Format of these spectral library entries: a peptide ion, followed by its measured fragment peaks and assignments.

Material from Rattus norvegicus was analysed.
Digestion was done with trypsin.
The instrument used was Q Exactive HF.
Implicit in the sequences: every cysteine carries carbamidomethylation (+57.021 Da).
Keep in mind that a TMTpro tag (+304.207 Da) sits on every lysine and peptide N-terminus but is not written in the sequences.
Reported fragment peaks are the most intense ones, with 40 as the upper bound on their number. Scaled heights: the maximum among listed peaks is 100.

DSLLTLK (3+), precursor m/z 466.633
120.081 2
152.107 2
169.133 2
187.144 23 internal LT-CO
197.128 5 internal LT-H2O
215.139 5 internal LT
230.170 5
233.180 4
305.214 7 tag ion
376.251 2
388.288 4
420.241 16 b1
450.317 3
451.320 97 y1
479.278 6 a2
489.263 8 b2-H2O
489.335 3
506.268 2
506.289 3
507.273 61 b2
564.404 41 y2
574.352 3
590.350 2
592.362 31 a3
602.347 10 b3-H2O
618.379 5
619.354 3
620.357 100 b3
647.441 2 y3-H2O
665.451 27 y3
675.436 3
705.446 6 a4
733.441 32 b4
760.524 3 y4-H2O
778.535 2 y4
790.455 2
800.484 4
816.478 23 b5-H2O
834.489 11 b5
901.570 6
Reliability: firm

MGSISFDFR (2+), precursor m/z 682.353
110.071 3
120.081 13 immonium F
158.092 4 y1-NH3
175.119 14 y1
190.097 4
230.170 4
233.180 3
235.108 3
305.161 8 y2-NH3
305.214 4 tag ion
322.187 100 y2
323.224 2
350.134 2 internal SFD
408.259 3 a1
420.188 3 y3-NH3
436.254 6 b1
451.319 2
493.277 2 b2
580.308 9 b3
665.398 3 a4
671.314 3 y5
693.392 7 b4
762.413 4 b5-H2O
780.424 8 b5
882.382 2
928.443 2 y8
929.454 5
1043.522 24
1059.492 3
1132.530 5
1135.540 3
1147.545 2
1173.545 2
1186.542 12
1189.553 15
1203.564 93
1207.576 65
1231.559 3
1234.567 7
1363.699 40 precursor
Reliability: firm